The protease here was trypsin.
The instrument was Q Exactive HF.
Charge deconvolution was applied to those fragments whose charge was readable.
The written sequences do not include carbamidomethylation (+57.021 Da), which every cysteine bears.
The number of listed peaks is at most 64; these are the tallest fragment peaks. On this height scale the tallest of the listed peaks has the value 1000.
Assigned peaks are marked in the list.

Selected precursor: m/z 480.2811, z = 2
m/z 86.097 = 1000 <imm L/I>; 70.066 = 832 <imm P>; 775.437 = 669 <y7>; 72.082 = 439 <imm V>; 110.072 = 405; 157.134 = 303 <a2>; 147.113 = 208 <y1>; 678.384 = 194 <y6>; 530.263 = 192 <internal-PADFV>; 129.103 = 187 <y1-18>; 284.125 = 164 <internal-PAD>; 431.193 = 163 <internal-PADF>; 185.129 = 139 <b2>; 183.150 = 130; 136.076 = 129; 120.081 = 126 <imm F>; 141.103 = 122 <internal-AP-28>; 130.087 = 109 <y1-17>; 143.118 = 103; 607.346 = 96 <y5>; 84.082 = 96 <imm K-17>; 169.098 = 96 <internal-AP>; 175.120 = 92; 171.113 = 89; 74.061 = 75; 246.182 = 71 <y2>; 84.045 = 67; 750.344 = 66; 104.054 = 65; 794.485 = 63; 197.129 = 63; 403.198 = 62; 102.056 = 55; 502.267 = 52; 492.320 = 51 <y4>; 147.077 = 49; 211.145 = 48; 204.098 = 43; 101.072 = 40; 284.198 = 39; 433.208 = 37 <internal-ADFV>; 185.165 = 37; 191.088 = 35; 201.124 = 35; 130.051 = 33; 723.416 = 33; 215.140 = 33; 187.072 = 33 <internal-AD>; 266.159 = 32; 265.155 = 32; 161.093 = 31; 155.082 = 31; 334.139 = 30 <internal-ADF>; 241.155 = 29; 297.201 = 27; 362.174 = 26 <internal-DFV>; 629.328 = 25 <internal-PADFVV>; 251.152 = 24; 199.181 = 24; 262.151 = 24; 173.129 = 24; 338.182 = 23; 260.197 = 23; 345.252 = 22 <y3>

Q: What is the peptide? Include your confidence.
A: LAPADFVVK - 0.99

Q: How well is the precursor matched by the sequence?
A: Compared with the calculated m/z (480.2817), the error amounts to -1.2 ppm.

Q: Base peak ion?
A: You are looking at imm L/I at m/z 86.097, which corresponds to the immonium ion of leucine or isoleucine.